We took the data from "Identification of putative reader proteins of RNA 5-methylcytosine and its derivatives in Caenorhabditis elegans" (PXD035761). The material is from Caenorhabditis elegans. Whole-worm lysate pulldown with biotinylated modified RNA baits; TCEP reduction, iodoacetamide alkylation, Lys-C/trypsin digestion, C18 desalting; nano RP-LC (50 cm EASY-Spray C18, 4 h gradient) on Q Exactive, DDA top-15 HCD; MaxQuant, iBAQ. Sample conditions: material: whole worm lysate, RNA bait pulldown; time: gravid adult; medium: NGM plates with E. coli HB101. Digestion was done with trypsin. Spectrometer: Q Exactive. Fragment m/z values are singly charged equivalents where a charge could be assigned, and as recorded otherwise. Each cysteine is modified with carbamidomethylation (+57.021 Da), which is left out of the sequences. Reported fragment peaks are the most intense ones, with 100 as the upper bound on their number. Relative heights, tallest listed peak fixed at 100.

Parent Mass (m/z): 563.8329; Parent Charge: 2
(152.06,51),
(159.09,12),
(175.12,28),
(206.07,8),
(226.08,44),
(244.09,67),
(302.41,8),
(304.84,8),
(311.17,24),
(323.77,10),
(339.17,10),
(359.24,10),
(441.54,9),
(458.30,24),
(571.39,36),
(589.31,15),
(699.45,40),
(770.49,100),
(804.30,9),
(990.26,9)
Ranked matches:
#1 ENIAQIVALR	99%
Formula: C49H87N15O15; Monoisotopic mass: 1125.6506 Da; Precursor error: +0.6 ppm; Bond coverage: 7 of 9; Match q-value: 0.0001; Protein: Endonuclease/exonuclease/phosphatase domain-containing protein (angl-1, A0A0M9JJ86); Position in protein: 397-406; Neutral mass: 1125.651 Da; Order not fixed by the main ion series: E1-N2, A8-L9
Peak identities: 175.12 -> y1, 226.08 -> b2-H2O, 244.09 -> b2, 339.17 -> b3-H2O, 359.24 -> y3, 458.30 -> y4, 571.39 -> y5, 699.45 -> y6, 770.49 -> y7